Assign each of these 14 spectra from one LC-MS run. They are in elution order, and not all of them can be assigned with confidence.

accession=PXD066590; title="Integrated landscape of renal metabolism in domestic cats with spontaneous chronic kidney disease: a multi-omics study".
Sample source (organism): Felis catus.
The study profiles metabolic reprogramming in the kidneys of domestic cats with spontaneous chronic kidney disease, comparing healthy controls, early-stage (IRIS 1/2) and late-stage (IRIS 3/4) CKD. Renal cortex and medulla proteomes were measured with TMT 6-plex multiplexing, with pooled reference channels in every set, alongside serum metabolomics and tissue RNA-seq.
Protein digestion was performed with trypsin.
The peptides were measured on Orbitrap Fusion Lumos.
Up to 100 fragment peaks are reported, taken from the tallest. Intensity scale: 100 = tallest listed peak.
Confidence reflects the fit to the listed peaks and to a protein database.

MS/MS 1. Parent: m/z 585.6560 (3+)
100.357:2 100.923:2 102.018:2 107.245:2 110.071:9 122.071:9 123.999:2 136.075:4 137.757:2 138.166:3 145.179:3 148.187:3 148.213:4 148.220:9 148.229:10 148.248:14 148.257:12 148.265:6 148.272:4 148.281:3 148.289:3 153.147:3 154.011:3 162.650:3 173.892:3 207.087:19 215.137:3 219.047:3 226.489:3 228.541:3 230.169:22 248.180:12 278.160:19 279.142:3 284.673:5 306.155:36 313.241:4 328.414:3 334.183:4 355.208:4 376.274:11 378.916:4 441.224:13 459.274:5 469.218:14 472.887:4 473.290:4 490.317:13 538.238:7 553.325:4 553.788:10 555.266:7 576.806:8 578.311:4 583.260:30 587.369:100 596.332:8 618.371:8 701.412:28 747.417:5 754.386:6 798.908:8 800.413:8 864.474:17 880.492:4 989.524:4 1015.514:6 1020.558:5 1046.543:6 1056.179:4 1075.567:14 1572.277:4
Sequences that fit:
1) (+229.16)-TQHIGNQEQNK(+229.16) | 0.90
Labelled peaks: y_1 376.274; y_2 490.317; y_3 618.371; y_4 747.417; y_6 989.524; y_7 1046.543; b_2 459.274; b_3 596.332; b_4^2 355.208; b_6 880.492; y_2-17 473.290; imm(H) 110.071; whole tag 230.169

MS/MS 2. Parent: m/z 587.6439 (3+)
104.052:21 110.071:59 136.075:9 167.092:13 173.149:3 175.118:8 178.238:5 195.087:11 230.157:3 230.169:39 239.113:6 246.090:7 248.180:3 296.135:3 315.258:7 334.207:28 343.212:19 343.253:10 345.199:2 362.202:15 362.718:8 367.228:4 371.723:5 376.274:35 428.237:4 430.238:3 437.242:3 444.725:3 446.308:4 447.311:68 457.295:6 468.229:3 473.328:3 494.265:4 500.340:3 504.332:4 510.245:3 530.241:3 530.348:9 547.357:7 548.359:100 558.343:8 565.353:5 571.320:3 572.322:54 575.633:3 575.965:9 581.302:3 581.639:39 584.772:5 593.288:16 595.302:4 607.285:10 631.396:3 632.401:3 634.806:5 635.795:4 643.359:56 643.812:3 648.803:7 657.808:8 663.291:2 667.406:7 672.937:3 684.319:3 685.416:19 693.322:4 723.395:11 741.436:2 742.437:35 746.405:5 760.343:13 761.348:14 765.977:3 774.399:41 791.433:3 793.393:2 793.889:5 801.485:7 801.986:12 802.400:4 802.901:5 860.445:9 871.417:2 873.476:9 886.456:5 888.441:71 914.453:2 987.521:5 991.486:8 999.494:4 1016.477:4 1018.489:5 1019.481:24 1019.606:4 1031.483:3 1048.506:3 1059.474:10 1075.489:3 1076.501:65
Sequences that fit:
1) (+229.16)-INDAMNMGHTAK(+229.16) | 0.99
Labelled peaks: y_1 376.274; y_2 447.311; y_3 548.359; y_4 685.416; y_4^2 343.212; y_5 742.437; y_5^2 371.723; y_6 873.476; y_6^2 437.242; y_7 987.521; y_7^2 494.265; y_9^2 595.302; b_1 343.253; b_2 457.295; b_3 572.322; b_4 643.359; b_5 774.399; b_6 888.441; b_7 1019.481; b_8 1076.501; b_9^2 607.285; b_10^2 657.808; b_11^2 693.322; y_3-18 530.348; y_4-18 667.406; y_4-18^2 334.207; y_5-18^2 362.718; y_6-18^2 428.237; y_10-18^2 643.812; b_6-17 871.417; b_8-17 1059.474; b_10-18^2 648.803; b_11-18^2 684.319; a_1 315.258; a_5 746.405; a_6 860.445; a_7 991.486; a_8 1048.506; parent-18^3 581.639; int GH-28 167.092; int GH 195.087; int HT 239.113; int MN 246.090; int GHT 296.135; imm(M) 104.052; imm(H) 110.071; whole tag 230.169

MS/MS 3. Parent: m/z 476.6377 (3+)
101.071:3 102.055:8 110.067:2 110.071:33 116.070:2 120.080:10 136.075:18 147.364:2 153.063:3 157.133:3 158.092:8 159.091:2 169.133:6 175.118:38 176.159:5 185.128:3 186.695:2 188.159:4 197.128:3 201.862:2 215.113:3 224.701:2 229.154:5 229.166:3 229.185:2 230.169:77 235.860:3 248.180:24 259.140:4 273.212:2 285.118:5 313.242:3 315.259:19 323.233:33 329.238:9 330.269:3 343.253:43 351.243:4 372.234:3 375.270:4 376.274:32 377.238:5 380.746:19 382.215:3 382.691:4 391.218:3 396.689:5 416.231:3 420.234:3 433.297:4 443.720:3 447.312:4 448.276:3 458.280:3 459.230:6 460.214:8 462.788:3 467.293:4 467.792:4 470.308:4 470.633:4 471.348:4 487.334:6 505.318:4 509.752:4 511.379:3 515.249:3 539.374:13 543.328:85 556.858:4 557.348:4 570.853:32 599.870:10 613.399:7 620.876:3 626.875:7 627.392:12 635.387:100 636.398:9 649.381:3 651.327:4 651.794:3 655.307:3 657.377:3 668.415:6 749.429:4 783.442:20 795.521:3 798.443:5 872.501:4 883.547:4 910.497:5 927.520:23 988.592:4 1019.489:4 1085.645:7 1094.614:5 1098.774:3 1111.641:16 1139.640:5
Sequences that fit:
1) (+229.16)-LPVEDK(+229.16)IR | 0.99
Labelled peaks: y_1 175.118; y_3^2 323.233; y_4^2 380.746; y_6 988.592; y_7 1085.645; y_7^2 543.328; b_1 343.253; b_3 539.374; b_4 668.415; b_5 783.442; b_6^2 570.853; b_7^2 627.392; y_1-17 158.092; y_4-17^2 372.234; y_5-17 872.501; a_1 315.259; a_3 511.379; parent-18^3 470.633; imm(E) 102.055; whole tag 230.169

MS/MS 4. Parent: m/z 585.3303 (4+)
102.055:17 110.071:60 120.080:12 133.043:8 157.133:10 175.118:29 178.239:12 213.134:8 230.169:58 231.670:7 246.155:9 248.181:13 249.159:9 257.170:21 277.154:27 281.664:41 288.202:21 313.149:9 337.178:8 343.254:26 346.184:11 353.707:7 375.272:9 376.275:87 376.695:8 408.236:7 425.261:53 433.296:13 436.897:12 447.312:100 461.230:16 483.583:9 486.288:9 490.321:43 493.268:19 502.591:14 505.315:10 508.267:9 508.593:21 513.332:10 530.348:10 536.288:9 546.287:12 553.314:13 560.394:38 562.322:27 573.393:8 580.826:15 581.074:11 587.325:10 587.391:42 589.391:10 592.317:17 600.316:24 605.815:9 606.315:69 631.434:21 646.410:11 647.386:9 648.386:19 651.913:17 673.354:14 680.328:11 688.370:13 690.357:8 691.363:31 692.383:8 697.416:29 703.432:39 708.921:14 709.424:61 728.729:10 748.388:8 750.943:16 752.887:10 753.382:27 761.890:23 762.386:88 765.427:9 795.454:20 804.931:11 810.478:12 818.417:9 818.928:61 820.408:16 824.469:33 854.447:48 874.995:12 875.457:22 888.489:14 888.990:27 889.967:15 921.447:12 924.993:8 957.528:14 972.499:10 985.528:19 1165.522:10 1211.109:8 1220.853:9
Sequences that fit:
1) (+229.16)-LFVGGIK(+229.16)EDTEEHHLR | 0.50
2) (+229.16)-IFVGGIK(+229.16)EDTEEHHLR | 0.50
The sequence fits with Ile and with Leu.
Labelled peaks, taking the likeliest candidate: y_1 175.118; y_2 288.202; y_3 425.261; y_3^2 213.134; y_4 562.322; y_4^2 281.664; y_5 691.363; y_5^2 346.184; y_6 820.408; y_7 921.447; y_7^2 461.230; y_9 1165.522; y_10^2 761.890; y_10^3 508.267; y_13^2 875.457; y_14^2 924.993; b_1 343.254; b_2 490.321; b_3 589.391; b_4 646.410; b_5 703.432; b_7^2 587.391; b_8^2 651.913; b_9^2 709.424; b_11^2 824.469; b_12^2 888.990; b_13^2 957.528; y_3-17 408.236; y_5-18 673.354; y_5-18^2 337.178; y_10-18^2 752.887; y_10-17^2 753.382; b_10-18^2 750.943; parent-18^4 580.826; parent-17^4 581.074; imm(E) 102.055; imm(H) 110.071; imm(F) 120.080; whole tag 230.169

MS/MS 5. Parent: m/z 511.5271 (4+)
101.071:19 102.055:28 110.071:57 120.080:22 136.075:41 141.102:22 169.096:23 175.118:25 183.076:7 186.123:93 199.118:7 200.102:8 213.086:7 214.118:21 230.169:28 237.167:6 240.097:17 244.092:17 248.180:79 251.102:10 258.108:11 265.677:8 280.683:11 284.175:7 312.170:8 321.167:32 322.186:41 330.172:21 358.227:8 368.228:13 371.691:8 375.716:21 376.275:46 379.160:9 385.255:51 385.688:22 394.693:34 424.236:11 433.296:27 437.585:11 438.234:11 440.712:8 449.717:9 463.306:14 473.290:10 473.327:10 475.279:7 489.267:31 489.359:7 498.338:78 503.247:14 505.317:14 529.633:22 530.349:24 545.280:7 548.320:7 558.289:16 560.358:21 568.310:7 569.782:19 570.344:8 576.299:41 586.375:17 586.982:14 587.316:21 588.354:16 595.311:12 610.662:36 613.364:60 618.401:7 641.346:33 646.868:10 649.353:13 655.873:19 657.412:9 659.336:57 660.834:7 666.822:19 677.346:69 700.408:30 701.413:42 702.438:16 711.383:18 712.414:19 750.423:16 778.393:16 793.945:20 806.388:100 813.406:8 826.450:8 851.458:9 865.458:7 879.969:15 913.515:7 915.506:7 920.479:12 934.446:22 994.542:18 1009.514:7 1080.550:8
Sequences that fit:
1) (+229.16)-NVAGDYISPFHDIPLR | 0.90
Labelled peaks: y_1 175.118; y_3 385.255; y_4 498.338; y_5 613.364; y_6 750.423; y_6^2 375.716; y_8 994.542; y_3-17 368.228; int AGD 244.092; imm(H) 110.071; imm(F) 120.080; imm(Y) 136.075; whole tag 230.169

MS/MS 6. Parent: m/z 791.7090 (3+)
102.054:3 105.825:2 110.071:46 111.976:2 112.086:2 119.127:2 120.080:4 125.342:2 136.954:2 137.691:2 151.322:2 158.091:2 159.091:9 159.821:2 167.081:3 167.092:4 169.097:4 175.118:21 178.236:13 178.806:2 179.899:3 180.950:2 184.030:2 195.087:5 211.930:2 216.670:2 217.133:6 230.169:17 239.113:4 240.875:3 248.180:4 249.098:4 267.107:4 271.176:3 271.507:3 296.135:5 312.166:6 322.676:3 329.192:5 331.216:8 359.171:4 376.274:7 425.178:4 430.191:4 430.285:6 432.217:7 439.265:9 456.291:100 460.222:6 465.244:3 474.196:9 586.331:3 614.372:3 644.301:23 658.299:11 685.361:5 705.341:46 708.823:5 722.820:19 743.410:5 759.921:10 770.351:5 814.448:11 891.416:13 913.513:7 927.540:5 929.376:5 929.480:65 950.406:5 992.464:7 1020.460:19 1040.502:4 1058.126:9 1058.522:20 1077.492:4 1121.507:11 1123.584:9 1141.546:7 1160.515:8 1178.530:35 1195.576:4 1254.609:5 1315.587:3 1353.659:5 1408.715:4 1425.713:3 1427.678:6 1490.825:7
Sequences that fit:
1) (+229.16)-TVC(+57.02)DWETGHEPFNDPALR | 0.99
Labelled peaks: y_1 175.118; y_4 456.291; y_6 685.361; y_8 929.480; y_8^2 465.244; y_9 1058.522; y_10 1195.576; y_12 1353.659; b_1 331.216; b_2 430.285; b_4 705.341; b_5 891.416; b_6 1020.460; b_7 1121.507; b_8 1178.530; b_9 1315.587; b_9^2 658.299; b_10^2 722.820; y_1-17 158.091; y_2-17 271.176; y_4-17 439.265; y_9-18 1040.502; b_8-18 1160.515; b_14-18^2 950.406; a_6 992.464; int GH-28 167.092; int PA 169.097; int GH 195.087; int HE-28 239.113; int HE-18 249.098; int HE 267.107; int TGH 296.135; int PFN 359.171; int ETGH 425.178; int WETG 474.196; imm(E) 102.054; imm(H) 110.071; imm(R-17) 112.086; imm(F) 120.080; imm(W) 159.091; whole tag 230.169

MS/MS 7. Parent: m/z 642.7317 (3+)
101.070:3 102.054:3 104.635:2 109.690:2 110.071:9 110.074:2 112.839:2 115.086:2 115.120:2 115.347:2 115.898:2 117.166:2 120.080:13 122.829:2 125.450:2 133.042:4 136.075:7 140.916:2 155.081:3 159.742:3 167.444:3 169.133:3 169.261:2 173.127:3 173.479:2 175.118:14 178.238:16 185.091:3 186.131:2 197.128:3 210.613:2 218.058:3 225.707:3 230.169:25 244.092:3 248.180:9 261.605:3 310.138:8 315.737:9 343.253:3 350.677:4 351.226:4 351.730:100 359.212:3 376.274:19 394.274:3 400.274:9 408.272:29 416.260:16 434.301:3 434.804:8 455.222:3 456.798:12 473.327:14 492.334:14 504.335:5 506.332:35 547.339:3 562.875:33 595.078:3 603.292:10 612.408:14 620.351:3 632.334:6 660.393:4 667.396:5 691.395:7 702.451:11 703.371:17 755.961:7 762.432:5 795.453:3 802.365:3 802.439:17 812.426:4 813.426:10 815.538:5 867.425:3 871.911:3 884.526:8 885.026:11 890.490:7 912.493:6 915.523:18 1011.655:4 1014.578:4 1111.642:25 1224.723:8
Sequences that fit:
1) (+229.16)-K(+229.16)DIPVLVATDVAAR | 0.99
Labelled peaks: y_1 175.118; y_4 416.260; y_6 632.334; y_7 703.371; y_8 802.439; y_9 915.523; y_11 1111.642; y_12 1224.723; b_2 702.451; b_2^2 351.730; b_3 815.538; b_3^2 408.272; b_4^2 456.798; b_5 1011.655; b_5^2 506.332; b_6^2 562.875; b_7^2 612.408; b_10^2 755.961; int PV-28 169.133; int PV 197.128; whole tag 230.169

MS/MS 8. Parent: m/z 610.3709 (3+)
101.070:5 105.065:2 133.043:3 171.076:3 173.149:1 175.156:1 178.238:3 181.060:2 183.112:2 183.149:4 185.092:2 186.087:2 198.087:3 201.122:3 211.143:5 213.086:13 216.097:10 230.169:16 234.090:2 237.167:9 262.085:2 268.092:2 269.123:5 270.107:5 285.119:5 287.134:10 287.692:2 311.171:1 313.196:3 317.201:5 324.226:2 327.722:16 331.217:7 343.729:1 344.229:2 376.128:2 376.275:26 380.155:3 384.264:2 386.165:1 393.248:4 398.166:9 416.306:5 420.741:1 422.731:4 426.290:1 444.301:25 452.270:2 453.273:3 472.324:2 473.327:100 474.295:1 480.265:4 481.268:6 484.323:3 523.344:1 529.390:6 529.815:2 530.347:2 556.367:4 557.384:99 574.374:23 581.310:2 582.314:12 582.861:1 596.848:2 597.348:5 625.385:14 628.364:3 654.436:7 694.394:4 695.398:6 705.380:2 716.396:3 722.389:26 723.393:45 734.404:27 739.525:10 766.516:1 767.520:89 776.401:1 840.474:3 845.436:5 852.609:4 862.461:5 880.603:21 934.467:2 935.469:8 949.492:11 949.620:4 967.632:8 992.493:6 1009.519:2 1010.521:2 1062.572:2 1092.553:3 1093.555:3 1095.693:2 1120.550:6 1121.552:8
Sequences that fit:
1) (+229.16)-TIIPLISQC(+57.02)TPK(+229.16) | 0.99
Labelled peaks: y_1 376.275; y_2 473.327; y_2^2 237.167; y_3 574.374; y_3^2 287.692; y_4 734.404; y_5 862.461; y_6 949.492; y_7 1062.572; b_1 331.217; b_2 444.301; b_3 557.384; b_4 654.436; b_5 767.520; b_6 880.603; b_7 967.632; b_8 1095.693; y_3-18 556.367; y_4-18 716.396; y_5-17 845.436; y_5-18^2 422.731; b_2-18 426.290; b_7-18 949.620; a_2 416.306; a_3 529.390; a_5 739.525; a_6 852.609; int IS-18 183.112; int IP-28 183.149; int SQ-18 198.087; int IS 201.122; int IP 211.143; int SQ 216.097; int C(+57.02)T-28 234.090; int C(+57.02)T 262.085; int IIP 324.226; int SQC(+57.02) 376.128; imm(Q) 101.070; imm(C(cam)) 133.043; whole tag 230.169

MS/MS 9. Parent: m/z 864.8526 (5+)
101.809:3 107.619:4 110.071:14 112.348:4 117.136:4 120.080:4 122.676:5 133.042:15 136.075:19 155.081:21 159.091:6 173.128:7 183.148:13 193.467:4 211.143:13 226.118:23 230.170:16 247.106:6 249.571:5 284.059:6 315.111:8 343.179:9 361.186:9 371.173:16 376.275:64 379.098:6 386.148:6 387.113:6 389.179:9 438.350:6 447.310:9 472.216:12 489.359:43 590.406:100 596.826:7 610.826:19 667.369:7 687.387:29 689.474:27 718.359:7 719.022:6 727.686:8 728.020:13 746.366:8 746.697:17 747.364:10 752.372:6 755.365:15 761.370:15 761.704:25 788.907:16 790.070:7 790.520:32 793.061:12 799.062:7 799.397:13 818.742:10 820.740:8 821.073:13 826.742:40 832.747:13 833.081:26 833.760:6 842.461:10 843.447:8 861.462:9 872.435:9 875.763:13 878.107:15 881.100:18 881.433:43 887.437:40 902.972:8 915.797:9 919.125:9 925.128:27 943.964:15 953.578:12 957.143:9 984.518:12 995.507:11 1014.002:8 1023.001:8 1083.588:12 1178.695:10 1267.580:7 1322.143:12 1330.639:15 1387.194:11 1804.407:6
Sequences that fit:
1) (+229.16)-SEAGLPAEVHIQDHGDGTHTITYIPLC(+57.02)PGAYTVTIK(+229.16) | 0.99
Labelled peaks: y_1 376.275; y_2 489.359; y_3 590.406; y_4 689.474; y_5 790.520; y_6 953.578; y_9 1178.695; b_5 687.387; b_8 984.518; b_9 1083.588; b_10^2 610.826; b_11^2 667.369; b_13^2 788.907; b_19^3 727.686; b_20^3 761.370; b_21^3 799.062; b_22^3 832.747; b_25^3 957.143; int PGA 226.118; int C(+57.02)PG 315.111; int PLC(+57.02) 371.173; int C(+57.02)PGA 386.148; int PGAY 389.179; imm(H) 110.071; imm(C(cam)) 133.042; imm(Y) 136.075; whole tag 230.170; b_19^3 M+1 728.020; b_20^3 M+1 761.704; b_21^3 M+1 799.397; b_22^3 M+1 833.081

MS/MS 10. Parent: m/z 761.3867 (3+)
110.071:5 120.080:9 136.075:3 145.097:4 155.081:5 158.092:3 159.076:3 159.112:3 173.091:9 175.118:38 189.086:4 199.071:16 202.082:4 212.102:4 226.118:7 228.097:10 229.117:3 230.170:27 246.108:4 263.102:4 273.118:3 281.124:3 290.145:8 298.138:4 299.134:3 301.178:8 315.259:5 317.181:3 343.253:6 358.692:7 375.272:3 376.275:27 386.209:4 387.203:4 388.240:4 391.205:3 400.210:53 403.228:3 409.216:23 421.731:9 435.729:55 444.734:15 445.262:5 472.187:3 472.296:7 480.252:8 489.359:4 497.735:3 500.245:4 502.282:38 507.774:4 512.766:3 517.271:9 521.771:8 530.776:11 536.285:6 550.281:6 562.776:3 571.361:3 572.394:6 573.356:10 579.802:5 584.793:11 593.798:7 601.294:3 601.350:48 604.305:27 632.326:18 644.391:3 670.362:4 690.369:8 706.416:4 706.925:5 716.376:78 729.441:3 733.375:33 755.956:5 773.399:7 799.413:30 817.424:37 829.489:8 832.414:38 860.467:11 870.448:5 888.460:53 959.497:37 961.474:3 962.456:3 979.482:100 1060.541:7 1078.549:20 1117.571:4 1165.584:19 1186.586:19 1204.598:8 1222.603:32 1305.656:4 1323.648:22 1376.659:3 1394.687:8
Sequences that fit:
1) (+229.16)-GTGGVDTAATGSVFDISNLDR | 0.99
Labelled peaks: y_1 175.118; y_2 290.145; y_3 403.228; y_4 517.271; y_5 604.305; y_7 832.414; y_8 979.482; y_9 1078.549; y_10 1165.584; y_11 1222.603; y_12 1323.648; y_13 1394.687; b_2 388.240; b_3 445.262; b_4 502.282; b_5 601.350; b_6 716.376; b_7 817.424; b_8 888.460; b_9 959.497; b_10 1060.541; b_11 1117.571; b_12 1204.598; y_1-17 158.092; y_2-17 273.118; y_4-17 500.245; y_8-18 961.474; y_8-17 962.456; y_9-18^2 530.776; b_7-18 799.413; b_8-18 870.448; b_12-18 1186.586; a_5 573.356; a_8 860.467; int TA-28 145.097; int TA-18 155.081; int TG 159.076; int TA 173.091; int SN 202.082; int TGS-18 228.097; int DI 229.117; int TGS 246.108; int FD 263.102; imm(F) 120.080; whole tag 230.170

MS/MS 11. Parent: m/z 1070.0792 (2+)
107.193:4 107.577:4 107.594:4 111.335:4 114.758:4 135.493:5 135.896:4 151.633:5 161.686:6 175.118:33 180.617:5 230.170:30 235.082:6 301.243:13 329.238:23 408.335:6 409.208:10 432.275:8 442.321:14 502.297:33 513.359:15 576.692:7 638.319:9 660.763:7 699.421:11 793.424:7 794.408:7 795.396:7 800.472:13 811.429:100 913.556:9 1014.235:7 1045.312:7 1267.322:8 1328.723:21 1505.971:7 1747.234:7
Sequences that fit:
1) (+229.16)-VLAGETLSVNDPPDVLDR | 0.99
Labelled peaks: y_1 175.118; y_4 502.297; y_7 811.429; b_1 329.238; b_2 442.321; b_3 513.359; b_5 699.421; b_6 800.472; b_7 913.556; b_11 1328.723; y_7-18 793.424; y_7-17 794.408; a_1 301.243; int PPDV 409.208; whole tag 230.170

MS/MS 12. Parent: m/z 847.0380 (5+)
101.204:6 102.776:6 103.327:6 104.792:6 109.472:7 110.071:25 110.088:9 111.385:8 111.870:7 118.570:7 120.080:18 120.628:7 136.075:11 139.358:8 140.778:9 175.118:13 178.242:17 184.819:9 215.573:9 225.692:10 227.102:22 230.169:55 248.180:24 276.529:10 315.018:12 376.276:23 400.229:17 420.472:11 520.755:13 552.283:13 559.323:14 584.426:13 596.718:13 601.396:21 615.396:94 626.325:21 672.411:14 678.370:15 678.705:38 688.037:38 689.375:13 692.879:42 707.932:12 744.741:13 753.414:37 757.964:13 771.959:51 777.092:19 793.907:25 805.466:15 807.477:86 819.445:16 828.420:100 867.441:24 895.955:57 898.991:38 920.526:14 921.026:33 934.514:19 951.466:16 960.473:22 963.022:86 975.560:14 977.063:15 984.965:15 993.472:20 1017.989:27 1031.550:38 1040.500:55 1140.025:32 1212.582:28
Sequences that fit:
1) (+229.16)-ESLLSLK(+229.16)PSEAPELDEDEGFSDWSQK(+229.16)PEPQR | 0.99
Labelled peaks: y_1 175.118; y_3 400.229; y_5 626.325; y_9^2 692.879; y_11^2 793.907; y_12^2 867.441; y_13^2 895.955; y_14^2 960.473; y_15^2 1017.989; y_17^2 1140.025; b_3 559.323; b_4 672.411; b_7^2 615.396; b_10^2 771.959; b_11^2 807.477; b_13^2 920.526; b_14^2 977.063; y_14-18^2 951.466; imm(F) 120.080; whole tag 230.169

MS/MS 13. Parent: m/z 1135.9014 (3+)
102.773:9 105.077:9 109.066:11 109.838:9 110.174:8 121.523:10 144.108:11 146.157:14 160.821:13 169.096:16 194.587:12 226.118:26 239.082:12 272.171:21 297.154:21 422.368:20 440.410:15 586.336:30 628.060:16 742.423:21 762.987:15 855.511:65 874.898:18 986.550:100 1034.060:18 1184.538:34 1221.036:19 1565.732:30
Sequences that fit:
1) (+229.16)-IQDVGLMPM(+15.99)GGTVPGAAPAAAAPEEAEEDIPR | 0.60
Labelled peaks: y_2 272.171; y_10 1184.538; y_15 1565.732; b_3 586.336; b_5 742.423; b_6 855.511; b_7 986.550; int AP 169.096; int PGA 226.118; int PGAA 297.154

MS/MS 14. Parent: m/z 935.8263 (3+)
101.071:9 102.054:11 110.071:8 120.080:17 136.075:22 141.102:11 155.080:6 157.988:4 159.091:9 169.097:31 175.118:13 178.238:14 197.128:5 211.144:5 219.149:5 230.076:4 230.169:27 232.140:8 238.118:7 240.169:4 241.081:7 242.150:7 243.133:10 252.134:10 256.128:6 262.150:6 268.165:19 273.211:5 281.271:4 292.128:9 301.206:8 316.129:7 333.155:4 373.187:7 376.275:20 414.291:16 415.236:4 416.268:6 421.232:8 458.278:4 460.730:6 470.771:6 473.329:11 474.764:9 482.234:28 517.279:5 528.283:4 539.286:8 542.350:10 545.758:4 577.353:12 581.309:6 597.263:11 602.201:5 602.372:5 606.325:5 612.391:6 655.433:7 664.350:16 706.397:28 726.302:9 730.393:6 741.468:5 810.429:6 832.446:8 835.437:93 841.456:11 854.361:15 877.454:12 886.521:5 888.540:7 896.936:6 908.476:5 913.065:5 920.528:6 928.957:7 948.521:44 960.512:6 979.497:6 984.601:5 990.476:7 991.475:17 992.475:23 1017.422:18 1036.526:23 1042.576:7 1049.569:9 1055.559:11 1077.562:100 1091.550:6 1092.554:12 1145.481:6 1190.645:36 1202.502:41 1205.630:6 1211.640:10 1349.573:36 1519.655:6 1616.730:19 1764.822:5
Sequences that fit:
1) (+229.16)-VSPVNDVDVGVYQLMQSEQLLSR | 0.90
Labelled peaks: y_1 175.118; y_2 262.150; y_7 832.446; y_8 960.512; y_9 1091.550; b_2 416.268; b_4 612.391; b_6 841.456; b_8 1055.559; b_10 1211.640; imm(Q) 101.071; imm(E) 102.054; imm(Y) 136.075; whole tag 230.169
Probably mixed in: (+229.16)-ALYEELELPAVFGQYQEDSYGR [z=3] - y_2 232.140; b_2 414.291; y_4 482.234; b_3 577.353; y_5 597.263; b_4 706.397; y_6 726.302; b_5 835.437; y_7 854.361; b_6 948.521; y_8 1017.422; b_7 1077.562; y_9 1145.481; b_8 1190.645; y_10 1202.502; y_11 1349.573; y_14 1616.730